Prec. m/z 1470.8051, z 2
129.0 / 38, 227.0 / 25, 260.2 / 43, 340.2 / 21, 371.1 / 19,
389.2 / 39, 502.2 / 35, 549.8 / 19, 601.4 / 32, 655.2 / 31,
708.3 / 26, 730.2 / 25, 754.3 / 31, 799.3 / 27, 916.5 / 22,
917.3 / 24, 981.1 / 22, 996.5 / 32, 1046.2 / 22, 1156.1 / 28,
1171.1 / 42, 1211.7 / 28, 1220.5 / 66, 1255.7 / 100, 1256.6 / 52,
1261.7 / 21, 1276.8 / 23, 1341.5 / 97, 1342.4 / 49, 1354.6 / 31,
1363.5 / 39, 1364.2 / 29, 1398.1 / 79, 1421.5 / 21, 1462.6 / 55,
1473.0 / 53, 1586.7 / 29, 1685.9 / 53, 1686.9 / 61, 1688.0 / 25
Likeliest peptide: SKPEMLIELFRIEVPEIGEEVIEIK, 90%
Elemental formula: C134H222N30O41S
Mass error: +0.9 ppm
Share of listed intensity explained: 49%
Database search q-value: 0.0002
Fragment ions: y1-H2O = 129.0, y2 = 260.2, y3-H2O = 371.1, y3 = 389.2, y4 = 502.2, y5 = 601.4, b7 = 799.3, y8 = 916.5, b20(2+) = 1171.1, y11 = 1255.7, y11 isotope = 1256.6, b22(2+) = 1276.8, y12 = 1354.6, y23(2+) = 1363.5, parent-NH3(2+) = 1462.6, b13 = 1586.7, b14 = 1685.9, b14 isotope = 1686.9

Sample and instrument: Proteins were cut into peptides with trypsin. Spectra were recorded on Orbitrap Fusion using HCD fragmentation. Fragment m/z values are accurate only to about 0.5.